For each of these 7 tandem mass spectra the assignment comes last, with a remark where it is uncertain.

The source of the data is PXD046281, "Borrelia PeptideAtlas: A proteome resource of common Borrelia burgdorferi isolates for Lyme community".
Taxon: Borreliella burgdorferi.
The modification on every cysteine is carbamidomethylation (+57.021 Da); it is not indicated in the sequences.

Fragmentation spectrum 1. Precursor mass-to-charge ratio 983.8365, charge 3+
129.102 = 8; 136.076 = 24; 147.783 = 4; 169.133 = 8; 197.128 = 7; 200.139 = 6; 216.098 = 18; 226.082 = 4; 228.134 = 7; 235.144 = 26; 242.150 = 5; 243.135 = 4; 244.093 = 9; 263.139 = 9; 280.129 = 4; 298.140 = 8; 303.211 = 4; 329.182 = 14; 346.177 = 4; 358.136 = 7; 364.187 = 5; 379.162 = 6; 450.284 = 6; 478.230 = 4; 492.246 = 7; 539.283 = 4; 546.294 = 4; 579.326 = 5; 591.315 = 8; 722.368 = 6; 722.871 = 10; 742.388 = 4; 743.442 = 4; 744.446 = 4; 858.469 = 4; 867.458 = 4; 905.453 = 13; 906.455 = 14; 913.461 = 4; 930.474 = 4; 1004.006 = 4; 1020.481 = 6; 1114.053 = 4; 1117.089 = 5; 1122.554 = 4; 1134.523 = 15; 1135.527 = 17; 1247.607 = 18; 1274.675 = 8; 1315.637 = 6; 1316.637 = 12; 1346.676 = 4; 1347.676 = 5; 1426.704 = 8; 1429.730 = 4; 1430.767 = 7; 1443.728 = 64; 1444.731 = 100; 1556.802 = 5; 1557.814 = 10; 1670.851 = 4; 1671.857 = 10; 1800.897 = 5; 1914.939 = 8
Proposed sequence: no reliable match

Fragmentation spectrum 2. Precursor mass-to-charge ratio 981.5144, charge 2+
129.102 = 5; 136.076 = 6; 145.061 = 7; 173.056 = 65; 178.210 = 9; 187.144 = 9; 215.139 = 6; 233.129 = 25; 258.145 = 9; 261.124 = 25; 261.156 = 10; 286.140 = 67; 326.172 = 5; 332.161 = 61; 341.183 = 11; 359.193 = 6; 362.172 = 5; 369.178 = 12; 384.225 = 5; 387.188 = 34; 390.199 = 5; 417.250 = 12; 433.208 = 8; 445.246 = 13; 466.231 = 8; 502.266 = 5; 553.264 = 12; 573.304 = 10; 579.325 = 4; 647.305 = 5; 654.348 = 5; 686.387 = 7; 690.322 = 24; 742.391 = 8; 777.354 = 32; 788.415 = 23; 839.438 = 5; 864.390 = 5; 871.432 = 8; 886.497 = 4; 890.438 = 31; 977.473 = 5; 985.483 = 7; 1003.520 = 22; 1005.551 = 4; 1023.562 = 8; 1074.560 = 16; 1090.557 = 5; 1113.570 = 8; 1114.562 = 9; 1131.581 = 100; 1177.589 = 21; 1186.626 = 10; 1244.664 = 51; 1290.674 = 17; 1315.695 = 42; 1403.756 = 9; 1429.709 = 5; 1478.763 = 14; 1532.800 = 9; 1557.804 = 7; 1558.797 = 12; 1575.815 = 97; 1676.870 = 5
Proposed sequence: [Acetyl]-ELTPYAIGAILSHYENK selected as M+1 0.90
Residues the ladder does not order: E1-L2, N16-K17
Peak labels:
129.102 = 5 <y1-H2O+>; 136.076 = 6 <immonium Y>; 145.061 = 7 <unknown>; 173.056 = 65 <unknown>; 178.210 = 9 <unknown>; 187.144 = 9 <LT-CO internal>; 215.139 = 6 <LT internal>; 233.129 = 25 <PY-CO internal>; 258.145 = 9 <unknown>; 261.124 = 25 <PY internal>; 261.156 = 10 <y2+>; 286.140 = 67 <unknown>; 326.172 = 5 <unknown>; 332.161 = 61 <PYA internal>; 341.183 = 11 <unknown>; 359.193 = 6 <unknown>; 362.172 = 5 <TPY internal>; 369.178 = 12 <unknown>; 384.225 = 5 <unknown>; 387.188 = 34 <unknown>; 390.199 = 5 <y3+>; 417.250 = 12 <unknown>; 433.208 = 8 <TPYA internal>; 445.246 = 13 <PYAI internal>; 466.231 = 8 <unknown>; 502.266 = 5 <y8++>; 553.264 = 12 <y4+>; 573.304 = 10 <PYAIGA internal>; 579.325 = 4 <unknown>; 647.305 = 5 <unknown>; 654.348 = 5 <unknown>; 686.387 = 7 <unknown>; 690.322 = 24 <y5+>; 742.391 = 8 <unknown>; 777.354 = 32 <y6+>; 788.415 = 23 <y14++>; 839.438 = 5 <unknown>; 864.390 = 5 <unknown>; 871.432 = 8 <unknown>; 886.497 = 4 <unknown>; 890.438 = 31 <y7+>; 977.473 = 5 <unknown>; 985.483 = 7 <unknown>; 1003.520 = 22 <y8+>; 1005.551 = 4 <unknown>; 1023.562 = 8 <unknown>; 1074.560 = 16 <y9+>; 1090.557 = 5 <unknown>; 1113.570 = 8 <y10-H2O+>; 1114.562 = 9 <y10-NH3+>; 1131.581 = 100 <y10+>; 1177.589 = 21 <unknown>; 1186.626 = 10 <unknown>; 1244.664 = 51 <y11+>; 1290.674 = 17 <unknown>; 1315.695 = 42 <y12+>; 1403.756 = 9 <unknown>; 1429.709 = 5 <unknown>; 1478.763 = 14 <y13+>; 1532.800 = 9 <unknown>; 1557.804 = 7 <y14-H2O+>; 1558.797 = 12 <y14-NH3+>; 1575.815 = 97 <y14+>; 1676.870 = 5 <y15+>

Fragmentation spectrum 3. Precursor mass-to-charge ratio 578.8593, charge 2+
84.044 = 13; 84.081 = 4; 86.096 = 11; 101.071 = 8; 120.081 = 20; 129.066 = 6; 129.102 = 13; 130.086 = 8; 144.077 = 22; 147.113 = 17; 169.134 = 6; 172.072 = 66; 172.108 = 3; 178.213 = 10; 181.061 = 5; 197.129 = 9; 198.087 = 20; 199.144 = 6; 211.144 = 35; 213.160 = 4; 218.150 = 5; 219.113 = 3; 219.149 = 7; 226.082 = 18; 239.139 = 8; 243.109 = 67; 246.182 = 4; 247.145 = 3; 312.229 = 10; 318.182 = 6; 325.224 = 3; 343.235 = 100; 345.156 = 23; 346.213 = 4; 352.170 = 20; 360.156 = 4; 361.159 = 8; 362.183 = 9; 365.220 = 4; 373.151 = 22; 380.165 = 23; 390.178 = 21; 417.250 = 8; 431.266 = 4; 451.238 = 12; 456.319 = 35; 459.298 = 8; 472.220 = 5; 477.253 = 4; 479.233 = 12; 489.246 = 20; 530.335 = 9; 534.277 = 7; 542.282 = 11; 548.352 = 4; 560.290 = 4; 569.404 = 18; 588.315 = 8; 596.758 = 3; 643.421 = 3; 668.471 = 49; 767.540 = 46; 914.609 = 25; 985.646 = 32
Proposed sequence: [Acetyl]-Q[Deamidated]AFVVLLPVK 0.90
Residues the ladder does not order: none
Peak labels:
84.044 = 13 <unknown>; 84.081 = 4 <immonium K-NH3>; 86.096 = 11 <immonium L/I>; 101.071 = 8 <unknown>; 120.081 = 20 <immonium F>; 129.066 = 6 <unknown>; 129.102 = 13 <y1-H2O+>; 130.086 = 8 <y1-NH3+>; 144.077 = 22 <unknown>; 147.113 = 17 <y1+>; 169.134 = 6 <PV-CO internal>; 172.072 = 66 <unknown>; 172.108 = 3 <unknown>; 178.213 = 10 <unknown>; 181.061 = 5 <unknown>; 197.129 = 9 <PV internal>; 198.087 = 20 <unknown>; 199.144 = 6 <VV internal>; 211.144 = 35 <LP internal>; 213.160 = 4 <VL internal>; 218.150 = 5 <unknown>; 219.113 = 3 <AF internal>; 219.149 = 7 <FV-CO internal>; 226.082 = 18 <unknown>; 239.139 = 8 <unknown>; 243.109 = 67 <unknown>; 246.182 = 4 <y2+>; 247.145 = 3 <FV internal>; 312.229 = 10 <VVL internal>; 318.182 = 6 <AFV internal>; 325.224 = 3 <y3-H2O+>; 343.235 = 100 <y3+>; 345.156 = 23 <unknown>; 346.213 = 4 <FVV internal>; 352.170 = 20 <unknown>; 360.156 = 4 <unknown>; 361.159 = 8 <unknown>; 362.183 = 9 <unknown>; 365.220 = 4 <unknown>; 373.151 = 22 <unknown>; 380.165 = 23 <unknown>; 390.178 = 21 <unknown>; 417.250 = 8 <AFVV internal>; 431.266 = 4 <unknown>; 451.238 = 12 <unknown>; 456.319 = 35 <y4+>; 459.298 = 8 <FVVL internal>; 472.220 = 5 <unknown>; 477.253 = 4 <unknown>; 479.233 = 12 <unknown>; 489.246 = 20 <unknown>; 530.335 = 9 <unknown>; 534.277 = 7 <unknown>; 542.282 = 11 <unknown>; 548.352 = 4 <unknown>; 560.290 = 4 <unknown>; 569.404 = 18 <y5+>; 588.315 = 8 <unknown>; 596.758 = 3 <unknown>; 643.421 = 3 <unknown>; 668.471 = 49 <y6+>; 767.540 = 46 <y7+>; 914.609 = 25 <y8+>; 985.646 = 32 <y9+>

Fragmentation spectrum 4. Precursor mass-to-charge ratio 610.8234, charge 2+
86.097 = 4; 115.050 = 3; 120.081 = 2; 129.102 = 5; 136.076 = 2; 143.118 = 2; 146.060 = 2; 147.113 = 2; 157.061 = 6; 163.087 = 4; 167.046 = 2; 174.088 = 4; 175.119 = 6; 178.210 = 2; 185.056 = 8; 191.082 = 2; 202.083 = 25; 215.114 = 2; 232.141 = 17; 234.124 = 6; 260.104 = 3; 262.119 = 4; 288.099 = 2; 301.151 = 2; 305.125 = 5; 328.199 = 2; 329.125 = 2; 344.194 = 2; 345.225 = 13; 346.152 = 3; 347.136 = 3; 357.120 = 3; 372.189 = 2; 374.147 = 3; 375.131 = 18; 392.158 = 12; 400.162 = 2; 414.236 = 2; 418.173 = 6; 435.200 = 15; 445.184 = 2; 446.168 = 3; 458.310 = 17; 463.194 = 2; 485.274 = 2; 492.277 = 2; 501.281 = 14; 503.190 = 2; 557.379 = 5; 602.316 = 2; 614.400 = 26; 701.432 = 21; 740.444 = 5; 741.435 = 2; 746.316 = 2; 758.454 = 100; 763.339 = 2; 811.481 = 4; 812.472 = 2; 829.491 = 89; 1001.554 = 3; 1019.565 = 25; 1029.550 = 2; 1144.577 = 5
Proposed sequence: unknown

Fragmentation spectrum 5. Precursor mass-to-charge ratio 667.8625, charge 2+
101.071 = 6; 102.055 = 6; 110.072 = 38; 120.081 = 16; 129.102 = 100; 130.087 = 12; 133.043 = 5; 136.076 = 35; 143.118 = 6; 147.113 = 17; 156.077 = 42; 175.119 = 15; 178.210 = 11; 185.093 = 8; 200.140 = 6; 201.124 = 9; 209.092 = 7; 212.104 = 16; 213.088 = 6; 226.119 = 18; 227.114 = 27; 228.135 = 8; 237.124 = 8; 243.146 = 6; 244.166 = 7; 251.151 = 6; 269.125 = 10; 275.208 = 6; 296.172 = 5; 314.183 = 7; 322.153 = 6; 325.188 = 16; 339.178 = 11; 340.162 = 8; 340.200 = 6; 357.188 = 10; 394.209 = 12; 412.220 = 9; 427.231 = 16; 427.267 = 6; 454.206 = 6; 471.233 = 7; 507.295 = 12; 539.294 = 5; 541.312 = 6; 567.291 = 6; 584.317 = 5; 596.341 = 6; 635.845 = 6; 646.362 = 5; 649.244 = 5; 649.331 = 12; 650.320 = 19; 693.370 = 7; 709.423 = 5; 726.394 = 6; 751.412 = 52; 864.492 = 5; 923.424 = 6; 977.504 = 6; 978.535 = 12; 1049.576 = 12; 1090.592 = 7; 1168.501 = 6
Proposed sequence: [Acetyl]-N[Deamidated]KANIPNISIAH 0.90
Residues the ladder does not order: N1-K2, P6-I8
Peak labels:
101.071 = 6 <unknown>; 102.055 = 6 <unknown>; 110.072 = 38 <immonium H>; 120.081 = 16 <unknown>; 129.102 = 100 <unknown>; 130.087 = 12 <unknown>; 133.043 = 5 <unknown>; 136.076 = 35 <unknown>; 143.118 = 6 <unknown>; 147.113 = 17 <unknown>; 156.077 = 42 <y1+>; 175.119 = 15 <unknown>; 178.210 = 11 <unknown>; 185.093 = 8 <unknown>; 200.140 = 6 <unknown>; 201.124 = 9 <unknown>; 209.092 = 7 <unknown>; 212.104 = 16 <unknown>; 213.088 = 6 <unknown>; 226.119 = 18 <unknown>; 227.114 = 27 <y2+>; 228.135 = 8 <unknown>; 237.124 = 8 <unknown>; 243.146 = 6 <unknown>; 244.166 = 7 <unknown>; 251.151 = 6 <unknown>; 269.125 = 10 <unknown>; 275.208 = 6 <unknown>; 296.172 = 5 <unknown>; 314.183 = 7 <KAN internal>; 322.153 = 6 <unknown>; 325.188 = 16 <NIP internal>; 339.178 = 11 <unknown>; 340.162 = 8 <unknown>; 340.200 = 6 <y3+>; 357.188 = 10 <unknown>; 394.209 = 12 <unknown>; 412.220 = 9 <PNIS internal>; 427.231 = 16 <y4+>; 427.267 = 6 <KANI internal>; 454.206 = 6 <unknown>; 471.233 = 7 <unknown>; 507.295 = 12 <unknown>; 539.294 = 5 <unknown>; 541.312 = 6 <unknown>; 567.291 = 6 <unknown>; 584.317 = 5 <unknown>; 596.341 = 6 <PNISIA internal>; 635.845 = 6 <unknown>; 646.362 = 5 <unknown>; 649.244 = 5 <unknown>; 649.331 = 12 <unknown>; 650.320 = 19 <unknown>; 693.370 = 7 <unknown>; 709.423 = 5 <unknown>; 726.394 = 6 <unknown>; 751.412 = 52 <y7+>; 864.492 = 5 <y8+>; 923.424 = 6 <unknown>; 977.504 = 6 <b9-H2O+>; 978.535 = 12 <y9+>; 1049.576 = 12 <y10+>; 1090.592 = 7 <b10-H2O+>; 1168.501 = 6 <unknown>

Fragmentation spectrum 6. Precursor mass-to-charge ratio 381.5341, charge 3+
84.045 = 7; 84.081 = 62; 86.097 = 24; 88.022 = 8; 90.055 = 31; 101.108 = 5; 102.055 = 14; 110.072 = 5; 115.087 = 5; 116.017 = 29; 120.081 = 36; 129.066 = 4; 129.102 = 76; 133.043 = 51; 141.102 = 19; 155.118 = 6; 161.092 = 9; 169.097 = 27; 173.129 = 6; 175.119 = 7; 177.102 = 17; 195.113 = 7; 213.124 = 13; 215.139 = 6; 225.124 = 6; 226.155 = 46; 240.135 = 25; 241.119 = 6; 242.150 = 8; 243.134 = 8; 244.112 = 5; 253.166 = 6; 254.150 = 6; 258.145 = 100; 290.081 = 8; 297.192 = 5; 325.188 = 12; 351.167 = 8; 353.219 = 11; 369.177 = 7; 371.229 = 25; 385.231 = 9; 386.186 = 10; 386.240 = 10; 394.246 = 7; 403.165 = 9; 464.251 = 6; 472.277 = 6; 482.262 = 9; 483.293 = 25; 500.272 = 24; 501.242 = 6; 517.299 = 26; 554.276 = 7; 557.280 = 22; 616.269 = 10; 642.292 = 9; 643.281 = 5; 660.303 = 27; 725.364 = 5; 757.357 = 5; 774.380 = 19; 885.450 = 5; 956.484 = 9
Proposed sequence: unknown

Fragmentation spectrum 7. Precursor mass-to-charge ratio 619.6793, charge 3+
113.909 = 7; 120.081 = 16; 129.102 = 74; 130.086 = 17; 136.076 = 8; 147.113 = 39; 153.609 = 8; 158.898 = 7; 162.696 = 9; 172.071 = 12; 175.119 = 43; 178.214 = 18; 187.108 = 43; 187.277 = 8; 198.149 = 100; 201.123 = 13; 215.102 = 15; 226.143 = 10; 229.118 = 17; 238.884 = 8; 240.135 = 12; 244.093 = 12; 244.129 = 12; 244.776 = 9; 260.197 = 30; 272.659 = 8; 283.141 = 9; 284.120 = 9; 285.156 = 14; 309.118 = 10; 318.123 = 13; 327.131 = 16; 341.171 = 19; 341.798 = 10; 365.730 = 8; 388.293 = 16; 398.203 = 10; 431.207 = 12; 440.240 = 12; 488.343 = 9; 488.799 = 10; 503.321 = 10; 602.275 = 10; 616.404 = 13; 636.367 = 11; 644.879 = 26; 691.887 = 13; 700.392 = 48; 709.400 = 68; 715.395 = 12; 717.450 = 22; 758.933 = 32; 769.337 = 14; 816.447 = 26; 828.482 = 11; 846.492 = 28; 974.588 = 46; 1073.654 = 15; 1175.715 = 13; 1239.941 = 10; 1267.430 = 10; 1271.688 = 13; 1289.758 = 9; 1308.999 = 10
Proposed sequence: not identified